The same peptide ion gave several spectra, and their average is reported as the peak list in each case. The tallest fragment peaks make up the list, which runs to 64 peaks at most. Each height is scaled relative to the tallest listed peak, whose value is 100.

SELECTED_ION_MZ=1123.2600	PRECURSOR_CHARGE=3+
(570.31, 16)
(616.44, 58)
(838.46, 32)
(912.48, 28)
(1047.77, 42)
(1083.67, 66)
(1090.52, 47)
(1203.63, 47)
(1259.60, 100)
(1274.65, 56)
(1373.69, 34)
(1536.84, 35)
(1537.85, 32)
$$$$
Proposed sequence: STRPQGDLGPLHPFTAGVYVALMMAQIEVLR [0.90]
Modifications: none | Molecular formula: C151H243N41O42S2 | Monoisotopic mass: 3366.7581 Da | Intensity explained: 79% | Backbone bonds with an ion: 8 of 30 | Residues whose order the peaks leave open: S1-Q5, G6-G9, P10-H12, P13-V18, M23-R31
Explained peaks: 570.31 is b5 | 838.46 is b16²⁺ or y23³⁺ | 912.48 is b9 | 1047.77 is b20²⁺ | 1090.52 is y9 | 1203.63 is y10 | 1259.60 is b12 | 1274.65 is y11 | 1373.69 is y12 | 1536.84 is y13 | 1537.85 is y13+i

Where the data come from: The specimen is from Zea mays. The spectra were recorded with HCD fragmentation. Fragment tolerance: 0.5 m/z.